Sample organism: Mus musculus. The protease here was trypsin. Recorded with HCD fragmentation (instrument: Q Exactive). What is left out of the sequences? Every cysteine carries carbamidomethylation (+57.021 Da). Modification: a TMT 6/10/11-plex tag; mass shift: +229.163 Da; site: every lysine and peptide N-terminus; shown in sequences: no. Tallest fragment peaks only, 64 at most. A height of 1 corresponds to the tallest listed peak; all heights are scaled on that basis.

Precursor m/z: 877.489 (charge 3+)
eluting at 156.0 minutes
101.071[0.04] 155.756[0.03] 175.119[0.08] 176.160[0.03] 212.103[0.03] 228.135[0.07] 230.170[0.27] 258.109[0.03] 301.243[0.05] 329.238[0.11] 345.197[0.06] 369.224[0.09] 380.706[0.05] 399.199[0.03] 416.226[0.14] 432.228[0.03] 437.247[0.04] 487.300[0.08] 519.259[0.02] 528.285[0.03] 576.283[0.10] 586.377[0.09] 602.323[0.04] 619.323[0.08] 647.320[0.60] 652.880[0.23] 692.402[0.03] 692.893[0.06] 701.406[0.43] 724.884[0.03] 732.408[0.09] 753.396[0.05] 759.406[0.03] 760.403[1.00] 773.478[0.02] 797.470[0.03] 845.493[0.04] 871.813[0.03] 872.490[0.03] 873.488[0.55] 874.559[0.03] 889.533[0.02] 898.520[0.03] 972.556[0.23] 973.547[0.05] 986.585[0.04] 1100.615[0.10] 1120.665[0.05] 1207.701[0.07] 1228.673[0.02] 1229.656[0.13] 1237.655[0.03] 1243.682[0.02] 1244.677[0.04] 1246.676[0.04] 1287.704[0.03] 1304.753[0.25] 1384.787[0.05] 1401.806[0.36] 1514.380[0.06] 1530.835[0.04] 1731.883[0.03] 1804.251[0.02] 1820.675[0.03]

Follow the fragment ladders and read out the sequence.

The 3+ precursor at m/z 877.489 corresponds to a neutral mass of 2629.445 Da.

Beginning at water plus a proton (19.018), read the y ions from the C-terminus:
y1 175.119: +156.101 = R
y? 416.226: +241.107 = unidentified residues
y? 773.478: +357.252 = K(+229.16)
y? 1120.665: +347.187 = unidentified residues
y? 1207.701: +87.036 = S
y? 1304.753: +97.052 = P
y? 1401.806: +97.053 = P
y? 1530.835: +129.029 = E
Last y -> MH+ (whole peptide): 1099.62 = unidentified residues

The b series goes from the N-terminus, and its starting value is a proton (1.007):
b1 345.197: +344.190 = D with the terminal +229.16
b2 432.228: +87.031 = S
b3 519.259: +87.031 = S
b4 576.283: +57.024 = G
b5 647.320: +71.037 = A
b6 760.403: +113.083 = L/I
b7 873.488: +113.085 = L/I
b8 972.556: +99.068 = V
b9 1100.615: +128.059 = Q
b10 1229.656: +129.041 = E

So far the sequence reads DSSGALLVQEPPS<347.187>K<241.107>R, with masses in place of the unread parts. Each L may be isoleucine.

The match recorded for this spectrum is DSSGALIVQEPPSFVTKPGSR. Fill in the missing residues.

FVT accounts for the 347.187 gap (calc. 347.185).
PGS accounts for the 241.107 gap (calc. 241.106).
The whole peptide comes to 2629.448 Da, against 2629.445 measured.

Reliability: secure
Fragment assignments: 175.119 (y1), 416.226 (y4), 773.478 (y5), 487.300 (y7^2+), 1120.665 (y8), 1207.701 (y9), 1304.753 (y10), 652.880 (y10^2+), 1401.806 (y11), 701.406 (y11^2+), 1530.835 (y12), 345.197 (b1), 432.228 (b2), 519.259 (b3), 576.283 (b4), 647.320 (b5), 760.403 (b6), 873.488 (b7), 972.556 (b8), 1100.615 (b9), 1229.656 (b10), 1228.673 (b20^2+), 399.199 (y4-NH3), 1384.787 (y11-NH3), 692.402 (y11-H2O^2+), 692.893 (y11-NH3^2+), 619.323 (a5), 732.408 (a6), 845.493 (a7), 871.813 (precursor-NH3^3+), 228.135 (internal VQ), 258.109 (internal QE), 528.285 (internal PPSFV), 889.533 (internal PSFVTK), 101.071 (immonium Q), 230.170 (tag ion), 973.547 (b8 isotope)